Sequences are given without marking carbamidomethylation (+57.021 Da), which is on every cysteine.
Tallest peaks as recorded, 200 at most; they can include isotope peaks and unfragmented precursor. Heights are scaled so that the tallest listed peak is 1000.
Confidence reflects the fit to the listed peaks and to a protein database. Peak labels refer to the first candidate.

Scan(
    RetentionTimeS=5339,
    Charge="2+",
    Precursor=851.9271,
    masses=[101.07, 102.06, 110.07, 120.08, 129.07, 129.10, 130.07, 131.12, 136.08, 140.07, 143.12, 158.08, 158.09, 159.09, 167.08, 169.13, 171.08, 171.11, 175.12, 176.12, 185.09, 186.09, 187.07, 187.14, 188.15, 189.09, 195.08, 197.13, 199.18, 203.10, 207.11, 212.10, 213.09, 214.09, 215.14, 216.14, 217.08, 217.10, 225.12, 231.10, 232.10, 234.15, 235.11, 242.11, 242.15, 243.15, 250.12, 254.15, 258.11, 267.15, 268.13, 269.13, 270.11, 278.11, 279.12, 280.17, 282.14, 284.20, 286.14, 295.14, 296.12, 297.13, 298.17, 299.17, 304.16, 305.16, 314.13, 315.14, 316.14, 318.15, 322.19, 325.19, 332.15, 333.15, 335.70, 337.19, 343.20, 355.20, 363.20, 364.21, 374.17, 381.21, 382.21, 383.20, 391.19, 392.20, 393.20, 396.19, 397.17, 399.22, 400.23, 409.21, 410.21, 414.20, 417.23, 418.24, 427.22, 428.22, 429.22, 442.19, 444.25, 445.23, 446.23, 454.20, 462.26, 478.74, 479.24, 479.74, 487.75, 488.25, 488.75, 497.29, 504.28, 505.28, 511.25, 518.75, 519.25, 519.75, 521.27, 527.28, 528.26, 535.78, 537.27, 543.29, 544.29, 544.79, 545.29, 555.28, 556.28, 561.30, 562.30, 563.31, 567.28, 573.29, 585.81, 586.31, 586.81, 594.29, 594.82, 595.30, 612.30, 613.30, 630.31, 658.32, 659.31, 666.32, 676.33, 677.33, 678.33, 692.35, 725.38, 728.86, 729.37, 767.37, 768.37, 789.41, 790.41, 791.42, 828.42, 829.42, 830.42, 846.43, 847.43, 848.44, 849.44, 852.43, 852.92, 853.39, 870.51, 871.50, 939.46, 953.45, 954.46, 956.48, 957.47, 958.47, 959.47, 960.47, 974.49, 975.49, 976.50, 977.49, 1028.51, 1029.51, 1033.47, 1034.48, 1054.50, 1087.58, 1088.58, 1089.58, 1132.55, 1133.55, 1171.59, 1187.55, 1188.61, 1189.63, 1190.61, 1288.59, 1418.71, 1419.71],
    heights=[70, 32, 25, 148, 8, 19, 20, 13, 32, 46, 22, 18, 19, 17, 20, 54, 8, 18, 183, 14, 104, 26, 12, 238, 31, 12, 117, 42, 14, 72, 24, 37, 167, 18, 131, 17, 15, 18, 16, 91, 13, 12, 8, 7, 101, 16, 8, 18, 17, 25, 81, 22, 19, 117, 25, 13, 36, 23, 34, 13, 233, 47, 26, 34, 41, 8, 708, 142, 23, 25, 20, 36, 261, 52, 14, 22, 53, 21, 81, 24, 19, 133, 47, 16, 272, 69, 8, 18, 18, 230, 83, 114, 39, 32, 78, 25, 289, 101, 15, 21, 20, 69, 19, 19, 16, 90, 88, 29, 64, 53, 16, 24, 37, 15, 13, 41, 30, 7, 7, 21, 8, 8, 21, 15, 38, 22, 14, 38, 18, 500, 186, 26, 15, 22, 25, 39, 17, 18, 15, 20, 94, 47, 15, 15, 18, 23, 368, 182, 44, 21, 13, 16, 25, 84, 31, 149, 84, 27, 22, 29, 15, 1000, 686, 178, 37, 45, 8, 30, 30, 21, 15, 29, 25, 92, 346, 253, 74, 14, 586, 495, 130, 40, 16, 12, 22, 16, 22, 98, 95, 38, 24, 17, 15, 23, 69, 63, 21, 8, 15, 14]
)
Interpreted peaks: 175.12 is y1; 304.16 is y2; 391.19 is y3; 504.28 is y4; 561.30 is y5; 676.33 is y6; 789.41 is y7; 846.43 is y8; 974.49 is y9; 487.75 is y9(2+); 1087.58 is y10; 544.29 is y10(2+); 594.82 is y11(2+); 1418.71 is y13; 414.20 is b3; 158.09 is y1-NH3; 374.17 is y3-NH3; 543.29 is y5-H2O; 658.32 is y6-H2O; 828.42 is y8-H2O; 956.48 is y9-H2O; 957.47 is y9-NH3; 478.74 is y9-H2O(2+); 535.78 is y10-NH3(2+); 1171.59 is y11-NH3; 585.81 is y11-H2O(2+); 268.13 is b2-NH3; 396.19 is b3-H2O; 397.17 is b3-NH3; 129.07 is a1; 143.12 is internal GL-CO; 171.11 is internal GL; 185.09 is internal TT-H2O; 187.14 is internal TI-CO; 189.09 is internal SE-CO; 197.13 is internal TI-H2O; 203.10 is internal TT; 213.09 is internal ET-H2O; 215.14 is internal TI; 217.08 is internal SE; 231.10 is internal ET; 242.15 is internal IQ; 286.14 is internal GLD; 299.17 is internal IQG; 314.13 is internal ETT-H2O; 325.19 is internal TIQ-H2O; 332.15 is internal ETT; 343.20 is internal TIQ; 399.22 is internal LDGL; 444.25 is internal TTIQ; 445.23 is internal ETTI; 101.07 is Imm-Q; 102.06 is Imm-E; 176.12 is y1 M+1; 188.15 is internal TI-CO M+1; 214.09 is internal ET-H2O M+1; 216.14 is internal TI M+1; 232.10 is internal ET M+1; 243.15 is internal IQ M+1; 269.13 is b2-NH3 M+1; 305.16 is y2 M+1; 315.14 is internal ETT-H2O M+1; 316.14 is internal ETT-H2O M+2; 333.15 is internal ETT M+1; 392.20 is y3 M+1; 393.20 is y3 M+2; 400.23 is internal LDGL M+1; 446.23 is internal ETTI M+1; 479.24 is y9-H2O(2+) M+1; 479.74 is y9-H2O(2+) M+2; 488.25 is y9(2+) M+1; 488.75 is y9(2+) M+2; 505.28 is y4 M+1; 544.79 is y10(2+) M+1; 545.29 is y10(2+) M+2; 562.30 is y5 M+1; 563.31 is y5 M+2; 677.33 is y6 M+1; 678.33 is y6 M+2; 790.41 is y7 M+1; 791.42 is y7 M+2; 847.43 is y8 M+1; 848.44 is y8 M+2; 849.44 is y8 M+3; 958.47 is y9-NH3 M+1; 959.47 is y9-NH3 M+2; 960.47 is y9-NH3 M+3; 975.49 is y9 M+1; 976.50 is y9 M+2; 977.49 is y9 M+3; 1088.58 is y10 M+1; 1089.58 is y10 M+2; 1419.71 is y13 M+1
Candidate: (ac)-NKETTIQGLDGLSER
Confidence in the match: 90%
Also possible: none found
Formula: C70H119N21O28
Explained intensity: 73%
Source protein: Fructose-bisphosphate aldolase B (ALDOB, P05062)
Location: 120-134
Measured neutral mass: 1701.840 Da

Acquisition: The sample is from Homo sapiens. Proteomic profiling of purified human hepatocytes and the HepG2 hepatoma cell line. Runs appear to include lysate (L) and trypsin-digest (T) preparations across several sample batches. Recorded for this sample: method: Q Exactive, LC-MS/MS. Ions fragmented via HCD.